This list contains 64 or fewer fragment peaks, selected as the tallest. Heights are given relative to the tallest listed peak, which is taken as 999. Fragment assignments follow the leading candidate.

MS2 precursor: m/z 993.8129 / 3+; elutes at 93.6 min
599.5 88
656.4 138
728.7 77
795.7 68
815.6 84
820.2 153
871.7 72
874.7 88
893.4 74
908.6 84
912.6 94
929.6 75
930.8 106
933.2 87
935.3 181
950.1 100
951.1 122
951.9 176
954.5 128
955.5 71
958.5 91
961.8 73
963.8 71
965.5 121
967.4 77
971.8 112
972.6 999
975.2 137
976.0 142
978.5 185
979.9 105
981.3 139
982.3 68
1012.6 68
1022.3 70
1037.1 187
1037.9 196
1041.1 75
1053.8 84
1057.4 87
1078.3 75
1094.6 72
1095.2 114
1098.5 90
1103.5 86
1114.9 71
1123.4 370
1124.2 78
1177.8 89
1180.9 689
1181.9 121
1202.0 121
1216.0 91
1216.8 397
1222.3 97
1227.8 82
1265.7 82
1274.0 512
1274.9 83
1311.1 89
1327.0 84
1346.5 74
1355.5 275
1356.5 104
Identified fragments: 599.5: y7, 954.5: y10, 1053.8: y11, 951.9: y18++, 1037.9: y20++, 1095.2: y21++, 1123.4: y22++, 1180.9: y23++, 1216.8: y24++, 1274.0: y25++, 1355.5: y26++, 1078.3: b11, 955.5: y10 isotope
Call: LGVYDADGDGDFDVDDAK[Carboxymethyl]VLLEGPGGLAK
ID confidence: uncertain

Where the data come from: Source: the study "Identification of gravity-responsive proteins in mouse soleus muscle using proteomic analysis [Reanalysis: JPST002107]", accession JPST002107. Derived from Mus musculus. Proteins were subjected to digestion with trypsin. How were the spectra acquired? On LTQ Orbitrap Elite, using CID. MS2 resolution: low (0.5 m/z tolerance).